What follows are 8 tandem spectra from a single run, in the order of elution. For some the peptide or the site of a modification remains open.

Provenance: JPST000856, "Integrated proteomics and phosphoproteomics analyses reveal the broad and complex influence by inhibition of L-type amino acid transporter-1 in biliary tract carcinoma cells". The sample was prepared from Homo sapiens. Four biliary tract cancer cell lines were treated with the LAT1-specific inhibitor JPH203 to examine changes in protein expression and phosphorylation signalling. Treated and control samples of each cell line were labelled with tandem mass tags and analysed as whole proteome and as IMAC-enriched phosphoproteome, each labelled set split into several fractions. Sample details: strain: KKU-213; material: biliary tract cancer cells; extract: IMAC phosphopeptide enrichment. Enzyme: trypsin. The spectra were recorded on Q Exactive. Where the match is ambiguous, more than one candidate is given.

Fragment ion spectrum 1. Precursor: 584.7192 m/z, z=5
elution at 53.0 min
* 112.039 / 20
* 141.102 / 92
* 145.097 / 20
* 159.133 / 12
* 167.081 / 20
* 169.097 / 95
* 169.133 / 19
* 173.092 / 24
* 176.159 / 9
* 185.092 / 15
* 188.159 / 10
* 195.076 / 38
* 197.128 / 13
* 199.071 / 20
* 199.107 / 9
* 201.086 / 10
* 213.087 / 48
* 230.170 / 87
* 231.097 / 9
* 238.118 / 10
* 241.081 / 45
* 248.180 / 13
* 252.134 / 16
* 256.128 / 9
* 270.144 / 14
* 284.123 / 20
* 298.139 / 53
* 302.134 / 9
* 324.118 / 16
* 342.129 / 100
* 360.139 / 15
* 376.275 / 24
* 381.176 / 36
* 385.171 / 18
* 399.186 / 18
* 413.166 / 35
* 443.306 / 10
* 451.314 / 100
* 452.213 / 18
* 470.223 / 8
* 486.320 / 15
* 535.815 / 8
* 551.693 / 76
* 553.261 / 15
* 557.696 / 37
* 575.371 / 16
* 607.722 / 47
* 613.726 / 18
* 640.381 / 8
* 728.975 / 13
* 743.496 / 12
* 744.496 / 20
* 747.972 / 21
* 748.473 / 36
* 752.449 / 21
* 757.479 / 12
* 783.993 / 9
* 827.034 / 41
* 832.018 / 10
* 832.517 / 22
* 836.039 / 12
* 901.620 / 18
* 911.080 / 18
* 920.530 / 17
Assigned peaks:
376.275 y1 +K[TMT6plex]
901.620 y4 +PAK[TMT6plex]
451.314 y4²⁺
640.381 y11³⁺
360.139 b3 +[Acetyl]-SET
728.975 y7-H3PO4²⁺
827.034 y9-H3PO4²⁺
911.080 y11-H3PO4²⁺
241.081 b2-H2O
342.129 b3-H2O
413.166 b4-H2O
231.097 a2
252.134 int TAP-H2O
270.144 int TAP
284.123 int ETA-H2O
298.139 int PAE
302.134 int ETA
399.186 int ETAP
470.223 int PAETA
230.170 whole tag
Shortlist: {"[Acetyl]-SETAPAETATPAPVEK[TMT6plex]S[Phospho]PAK[TMT6plex]K[TMT6plex]": "probable, 90%"}
Monoisotopic mass: 2918.5611 Da
Precursor error: -0.5 ppm
Share of listed intensity explained: 39%
Bonds covered: 4 of 20
Protein's organism: Homo sapiens

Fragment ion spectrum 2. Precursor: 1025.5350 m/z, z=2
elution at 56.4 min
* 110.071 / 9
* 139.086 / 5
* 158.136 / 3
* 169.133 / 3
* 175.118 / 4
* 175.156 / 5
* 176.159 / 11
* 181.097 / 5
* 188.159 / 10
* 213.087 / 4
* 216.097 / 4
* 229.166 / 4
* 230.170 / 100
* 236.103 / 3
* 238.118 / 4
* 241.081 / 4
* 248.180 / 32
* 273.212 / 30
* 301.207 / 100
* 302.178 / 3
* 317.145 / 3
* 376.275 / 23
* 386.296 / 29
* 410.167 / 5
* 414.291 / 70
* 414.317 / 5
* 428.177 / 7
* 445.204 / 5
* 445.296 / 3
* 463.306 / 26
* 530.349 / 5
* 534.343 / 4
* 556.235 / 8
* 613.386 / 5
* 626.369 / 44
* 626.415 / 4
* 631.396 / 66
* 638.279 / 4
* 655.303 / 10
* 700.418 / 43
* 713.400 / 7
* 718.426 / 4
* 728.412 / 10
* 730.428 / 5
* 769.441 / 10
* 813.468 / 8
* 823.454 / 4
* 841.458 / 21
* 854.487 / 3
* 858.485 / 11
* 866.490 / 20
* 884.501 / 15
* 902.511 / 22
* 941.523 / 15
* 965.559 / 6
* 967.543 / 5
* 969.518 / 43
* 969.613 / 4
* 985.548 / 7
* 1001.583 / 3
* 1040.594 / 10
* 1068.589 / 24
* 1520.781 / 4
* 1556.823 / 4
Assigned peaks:
376.275 y1 +K[TMT6plex]
463.306 y2 +S
534.343 y3 +A
631.396 y4 +P
718.426 y5 +S
301.207 b1 +[TMT6plex]-A
414.291 b2 +L
626.369 b4 +PD
713.400 b5 +S
841.458 b6 +Q
969.518 b7 +Q
1068.589 b8 +V
445.296 y2-H2O
613.386 y4-H2O
700.418 y5-H2O
884.501 y7-H3PO4
823.454 b6-H2O
273.212 a1
386.296 a2
813.468 a6
941.523 a7
1040.594 a8
213.087 int PD
216.097 int SQ
428.177 int PDSQ
556.235 int PDSQQ
655.303 int PDSQQV
230.170 whole tag
Shortlist: {"[TMT6plex]-ALPDSQQVPS[Phospho]SPASK[TMT6plex]": "favoured, 70%", "[TMT6plex]-ALPDSQQVPSS[Phospho]PASK[TMT6plex]": "outside chance, 25%"}
The site of the modification is ambiguous.
Protein's organism: Homo sapiens

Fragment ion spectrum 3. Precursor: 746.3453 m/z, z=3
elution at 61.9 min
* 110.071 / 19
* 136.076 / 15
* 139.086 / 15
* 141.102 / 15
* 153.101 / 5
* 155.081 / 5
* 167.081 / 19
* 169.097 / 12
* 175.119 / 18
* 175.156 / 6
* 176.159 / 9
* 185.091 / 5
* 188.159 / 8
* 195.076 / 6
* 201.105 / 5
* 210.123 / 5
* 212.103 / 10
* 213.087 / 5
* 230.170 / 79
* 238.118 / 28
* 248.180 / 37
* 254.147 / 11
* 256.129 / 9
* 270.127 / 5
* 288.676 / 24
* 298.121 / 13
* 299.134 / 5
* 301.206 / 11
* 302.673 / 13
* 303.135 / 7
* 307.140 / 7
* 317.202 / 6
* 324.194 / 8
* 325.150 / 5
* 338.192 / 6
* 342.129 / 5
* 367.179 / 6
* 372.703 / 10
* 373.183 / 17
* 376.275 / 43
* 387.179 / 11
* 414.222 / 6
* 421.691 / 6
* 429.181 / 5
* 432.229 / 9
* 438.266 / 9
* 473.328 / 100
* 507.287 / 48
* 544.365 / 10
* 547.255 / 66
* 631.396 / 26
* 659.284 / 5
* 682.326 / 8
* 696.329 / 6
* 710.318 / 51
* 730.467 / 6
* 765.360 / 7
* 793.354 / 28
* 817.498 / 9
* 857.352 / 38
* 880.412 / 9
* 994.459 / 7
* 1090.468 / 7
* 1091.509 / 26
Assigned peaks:
376.275 y1 +K[TMT6plex]
473.328 y2 +P
544.365 y3 +A
631.396 y4 +S
730.467 y5 +V
817.498 y6 +S
317.202 b1 +[TMT6plex]-S
432.229 b2 +D
547.255 b3 +D
710.318 b4 +Y
857.352 b5 +M[Oxidation]
682.326 y11-NH3²⁺
414.222 b2-H2O
793.354 b5-CH4SO
238.118 int PAS-H2O
256.129 int PAS
136.076 Imm-Y
230.170 whole tag
Shortlist: {"[TMT6plex]-SDDYM[Oxidation]PMS[Phospho]PASVSAPK[TMT6plex]": "secure, 98%"}
Monoisotopic mass: 2236.0199 Da
Precursor error: -2.6 ppm
Share of listed intensity explained: 52%
Bonds covered: 11 of 15
Protein's organism: Homo sapiens

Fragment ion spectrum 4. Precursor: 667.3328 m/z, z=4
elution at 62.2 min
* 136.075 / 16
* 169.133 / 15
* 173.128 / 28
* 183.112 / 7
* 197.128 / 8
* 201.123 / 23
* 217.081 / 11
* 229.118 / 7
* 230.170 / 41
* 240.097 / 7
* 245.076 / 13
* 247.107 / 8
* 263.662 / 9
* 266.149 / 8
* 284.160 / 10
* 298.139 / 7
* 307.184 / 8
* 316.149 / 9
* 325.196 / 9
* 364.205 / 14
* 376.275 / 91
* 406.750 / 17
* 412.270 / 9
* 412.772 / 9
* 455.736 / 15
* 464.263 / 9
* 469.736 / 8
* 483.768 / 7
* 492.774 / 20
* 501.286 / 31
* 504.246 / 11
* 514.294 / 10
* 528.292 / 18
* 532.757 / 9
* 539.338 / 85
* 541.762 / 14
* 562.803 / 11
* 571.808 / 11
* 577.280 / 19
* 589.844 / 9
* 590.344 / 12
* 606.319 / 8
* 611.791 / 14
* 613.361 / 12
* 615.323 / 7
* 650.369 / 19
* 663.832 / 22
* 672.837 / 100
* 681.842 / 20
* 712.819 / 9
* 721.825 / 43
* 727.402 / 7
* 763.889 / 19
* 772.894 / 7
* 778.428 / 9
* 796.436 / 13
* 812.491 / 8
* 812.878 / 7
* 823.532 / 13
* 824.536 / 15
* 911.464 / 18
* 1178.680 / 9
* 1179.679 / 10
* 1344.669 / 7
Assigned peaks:
376.275 y1 +K[TMT6plex]
539.338 y2 +Y
796.436 y4 +EQ
911.464 y5 +D
469.736 b6²⁺
541.762 b8²⁺ +SG
577.280 b9²⁺ +A
721.825 b12²⁺ +SSD
650.369 y3-NH3
778.428 y4-H2O
613.361 b4-H3PO4
307.184 b4-H3PO4²⁺
727.402 b5-H3PO4
364.205 b5-H3PO4²⁺
464.263 b7-H3PO4²⁺
504.246 b7-H2O²⁺
492.774 b8-H3PO4²⁺
532.757 b8-H2O²⁺
528.292 b9-H3PO4²⁺
571.808 b10-H3PO4²⁺
611.791 b10-H2O²⁺
615.323 b11-H3PO4²⁺
1344.669 b12-H3PO4
672.837 b12-H3PO4²⁺
712.819 b12-H2O²⁺
772.894 b14-H3PO4²⁺
812.878 b14-H2O²⁺
173.128 int IS-CO
183.112 int IS-H2O
201.123 int IS
217.081 int DE-CO
229.118 int DI
245.076 int DE
298.139 int SDI-H2O
316.149 int SDI
136.075 Imm-Y
230.170 whole tag
Shortlist: {"[TMT6plex]-RTGS[Phospho]NISGASSDISLDEQYK[TMT6plex]": "uncertain, 50%", "[TMT6plex]-RT[Phospho]GSNISGASSDISLDEQYK[TMT6plex]": "uncertain, 45%"}
The site of the modification is ambiguous.
Protein's organism: Homo sapiens

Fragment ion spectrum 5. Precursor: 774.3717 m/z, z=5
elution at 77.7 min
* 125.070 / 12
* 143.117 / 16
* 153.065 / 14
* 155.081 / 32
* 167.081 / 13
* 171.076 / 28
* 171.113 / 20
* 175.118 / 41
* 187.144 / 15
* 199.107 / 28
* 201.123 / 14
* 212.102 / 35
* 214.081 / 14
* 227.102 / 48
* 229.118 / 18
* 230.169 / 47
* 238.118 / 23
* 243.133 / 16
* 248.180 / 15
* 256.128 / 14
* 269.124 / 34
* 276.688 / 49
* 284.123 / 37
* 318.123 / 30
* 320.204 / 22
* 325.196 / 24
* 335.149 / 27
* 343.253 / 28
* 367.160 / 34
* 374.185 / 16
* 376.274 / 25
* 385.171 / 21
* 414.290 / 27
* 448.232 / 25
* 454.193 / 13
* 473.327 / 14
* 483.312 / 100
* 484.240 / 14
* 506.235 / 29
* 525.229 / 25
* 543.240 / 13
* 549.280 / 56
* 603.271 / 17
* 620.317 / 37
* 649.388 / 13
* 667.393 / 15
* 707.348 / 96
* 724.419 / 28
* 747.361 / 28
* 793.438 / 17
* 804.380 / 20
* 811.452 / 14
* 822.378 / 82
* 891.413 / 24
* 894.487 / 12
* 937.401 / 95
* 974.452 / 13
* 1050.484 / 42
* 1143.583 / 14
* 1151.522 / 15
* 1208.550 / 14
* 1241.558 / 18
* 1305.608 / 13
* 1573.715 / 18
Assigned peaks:
175.118 y1 +R
335.149 y2 +C[Carbamidomethyl]
448.232 y3 +I
549.280 y4 +T
620.317 y5 +A
707.348 y6 +S
822.378 y7 +D
937.401 y8 +D
1050.484 y9 +L
1151.522 y10 +T
1208.550 y11 +G
1305.608 y12 +P
1573.715 y16
343.253 b1 +[TMT6plex]-L
414.290 b2 +A
1241.558 b11
318.123 y2-NH3
483.312 b3-H3PO4
667.393 b5-H3PO4
747.361 b5-H2O
724.419 b6-H3PO4
804.380 b6-H2O
811.452 b7-H3PO4
891.413 b7-H2O
1143.583 b11-H3PO4
143.117 int GL-CO
155.081 int PG
171.113 int GL
199.107 int PE-CO
201.123 int EV-CO
212.102 int PGG
227.102 int PE
229.118 int EV
238.118 int SAP-H2O
243.133 int LE
256.128 int SAP
269.124 int PGGG
284.123 int PEG
385.171 int PEGT
484.240 int PGTLD
543.240 int PEGTSA
230.169 whole tag
Shortlist: {"[TMT6plex]-LAS[Phospho]PSGSTSSGLEVVAPEGTSAPGGGPGTLDDSATIC[Carbamidomethyl]R": "secure, 99%"}
Monoisotopic mass: 3866.8084 Da
Precursor error: +3.5 ppm
Share of listed intensity explained: 75%
Bonds covered: 16 of 37
Protein's organism: Homo sapiens

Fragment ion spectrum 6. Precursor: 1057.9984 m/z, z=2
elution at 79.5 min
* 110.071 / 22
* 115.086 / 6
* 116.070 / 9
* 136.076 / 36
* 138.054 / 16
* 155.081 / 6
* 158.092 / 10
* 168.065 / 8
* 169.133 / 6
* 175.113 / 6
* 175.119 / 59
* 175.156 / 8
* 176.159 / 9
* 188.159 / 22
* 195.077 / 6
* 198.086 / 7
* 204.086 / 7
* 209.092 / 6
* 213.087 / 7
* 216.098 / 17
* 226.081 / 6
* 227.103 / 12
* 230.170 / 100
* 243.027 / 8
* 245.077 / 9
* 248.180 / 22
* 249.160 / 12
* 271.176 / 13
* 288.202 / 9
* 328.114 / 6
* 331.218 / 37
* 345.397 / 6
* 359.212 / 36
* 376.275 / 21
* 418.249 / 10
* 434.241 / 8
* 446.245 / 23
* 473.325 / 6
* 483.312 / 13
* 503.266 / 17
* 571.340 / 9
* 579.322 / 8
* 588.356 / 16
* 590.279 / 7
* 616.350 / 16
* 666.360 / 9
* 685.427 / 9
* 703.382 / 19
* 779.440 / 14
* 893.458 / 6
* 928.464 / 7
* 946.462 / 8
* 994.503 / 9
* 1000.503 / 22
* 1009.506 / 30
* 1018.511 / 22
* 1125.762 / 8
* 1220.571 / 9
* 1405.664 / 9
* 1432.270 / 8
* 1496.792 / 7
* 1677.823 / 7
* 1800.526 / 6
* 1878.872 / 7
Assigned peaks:
175.119 y1 +R
288.202 y2 +I
579.322 y4 +QY
666.360 y5 +S
779.440 y6 +L
359.212 b1 +[TMT6plex]-E
446.245 b2 +S
503.266 b3 +G
616.350 b4 +L
703.382 b5 +S
158.092 y1-NH3
271.176 y2-NH3
434.241 y3-NH3
946.462 b8-H3PO4
331.218 a1
418.249 a2
588.356 a4
136.076 Imm-Y
230.170 whole tag
Shortlist: {"[TMT6plex]-ESGLSS[Phospho]SSYELSQYIR": "uncertain, 45%", "[TMT6plex]-ESGLSSS[Phospho]SYELSQYIR": "outside chance, 25%", "[TMT6plex]-ESGLSSSS[Phospho]YELSQYIR": "outside chance, 20%", "[TMT6plex]-ESGLSSSSY[Phospho]ELSQYIR": "outside chance, 10%"}
The site of the modification is ambiguous.
Protein's organism: Homo sapiens

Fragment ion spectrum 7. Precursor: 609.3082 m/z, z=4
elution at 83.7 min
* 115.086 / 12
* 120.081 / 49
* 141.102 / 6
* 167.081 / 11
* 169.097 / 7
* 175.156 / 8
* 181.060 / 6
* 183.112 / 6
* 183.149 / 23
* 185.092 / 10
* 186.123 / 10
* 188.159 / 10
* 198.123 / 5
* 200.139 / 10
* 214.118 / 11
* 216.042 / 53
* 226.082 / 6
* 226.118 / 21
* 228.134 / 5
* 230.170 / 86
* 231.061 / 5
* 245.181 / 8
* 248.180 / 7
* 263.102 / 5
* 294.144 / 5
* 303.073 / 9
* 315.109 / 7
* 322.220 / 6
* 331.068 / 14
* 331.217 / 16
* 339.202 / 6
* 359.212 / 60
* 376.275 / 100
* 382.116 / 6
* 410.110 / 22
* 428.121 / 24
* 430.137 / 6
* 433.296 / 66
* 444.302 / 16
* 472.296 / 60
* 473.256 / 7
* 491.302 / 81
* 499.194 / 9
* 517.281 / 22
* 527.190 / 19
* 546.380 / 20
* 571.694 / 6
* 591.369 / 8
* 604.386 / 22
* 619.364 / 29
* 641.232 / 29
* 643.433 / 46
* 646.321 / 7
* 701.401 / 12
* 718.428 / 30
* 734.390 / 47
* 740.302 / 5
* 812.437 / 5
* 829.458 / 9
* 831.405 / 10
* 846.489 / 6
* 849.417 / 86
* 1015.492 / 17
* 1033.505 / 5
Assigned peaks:
376.275 y1 +K[TMT6plex]
491.302 y2 +D
604.386 y3 +L
718.428 y4 +N
846.489 y5 +Q
359.212 b1 +[TMT6plex]-E
472.296 b2 +L
619.364 b3 +F
734.390 b4 +D
849.417 b5 +D
1033.505 b7 +PS
701.401 y4-NH3
829.458 y5-NH3
831.405 b5-H2O
1015.492 b7-H2O
331.217 a1
444.302 a2
591.369 a3
167.081 int PS-H2O
185.092 int PS
186.123 int VN-CO
200.139 int VQ-CO
214.118 int VN
228.134 int VQ
231.061 int DD
263.102 int FD
303.073 int SY[Phospho]-CO
331.068 int SY[Phospho]
410.110 int PSY[Phospho]-H2O
428.121 int PSY[Phospho]
430.137 int SY[Phospho]V
527.190 int PSY[Phospho]V
641.232 int PSY[Phospho]VN
740.302 int PSY[Phospho]VNV
120.081 Imm-F
216.042 Imm-Y(ph)
230.170 whole tag
Shortlist: {"[TMT6plex]-ELFDDPSY[Phospho]VNVQNLDK[TMT6plex]": "uncertain, 55%", "[TMT6plex]-ELFDDPS[Phospho]YVNVQNLDK[TMT6plex]": "outside chance, 30%"}
The site of the modification is ambiguous.
Protein's organism: Homo sapiens

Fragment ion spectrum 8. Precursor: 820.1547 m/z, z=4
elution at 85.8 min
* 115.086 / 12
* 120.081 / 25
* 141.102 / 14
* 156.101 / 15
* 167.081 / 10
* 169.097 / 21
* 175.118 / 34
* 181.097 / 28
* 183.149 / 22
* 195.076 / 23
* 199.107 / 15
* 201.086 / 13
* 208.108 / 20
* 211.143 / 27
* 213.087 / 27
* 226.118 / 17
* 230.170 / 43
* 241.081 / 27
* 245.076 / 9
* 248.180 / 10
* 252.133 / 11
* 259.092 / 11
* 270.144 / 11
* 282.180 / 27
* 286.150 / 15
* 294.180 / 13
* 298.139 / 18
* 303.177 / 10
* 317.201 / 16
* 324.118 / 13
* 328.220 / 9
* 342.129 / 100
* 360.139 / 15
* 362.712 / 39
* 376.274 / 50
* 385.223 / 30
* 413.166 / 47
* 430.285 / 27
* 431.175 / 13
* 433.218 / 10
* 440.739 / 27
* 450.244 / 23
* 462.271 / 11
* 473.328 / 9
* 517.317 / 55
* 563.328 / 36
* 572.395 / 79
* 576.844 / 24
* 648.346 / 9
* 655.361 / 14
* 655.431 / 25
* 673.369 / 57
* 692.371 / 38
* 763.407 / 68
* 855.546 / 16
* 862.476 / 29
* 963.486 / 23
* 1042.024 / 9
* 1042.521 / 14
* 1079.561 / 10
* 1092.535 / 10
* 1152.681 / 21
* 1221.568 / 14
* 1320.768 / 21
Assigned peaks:
175.118 y1 +R
303.177 y2 +Q
450.244 y3 +F
563.328 y4 +L
692.371 y5 +E
763.407 y6 +A
862.476 y7 +V
1042.024 y18²⁺
317.201 b1 +[TMT6plex]-S
430.285 b2 +L
517.317 b3 +S
286.150 y2-NH3
433.218 y3-NH3
673.369 b5-H3PO4
298.139 int PAE
648.346 int PPRPAE
120.081 Imm-F
230.170 whole tag
1042.521 y18²⁺ M+1
Shortlist: {"[TMT6plex]-SLSSS[Phospho]PQAQPPRPAELSDEEVAELFQR": "uncertain, 60%", "[TMT6plex]-SLSS[Phospho]SPQAQPPRPAELSDEEVAELFQR": "outside chance, 25%"}
The site of the modification is ambiguous.
Protein's organism: Homo sapiens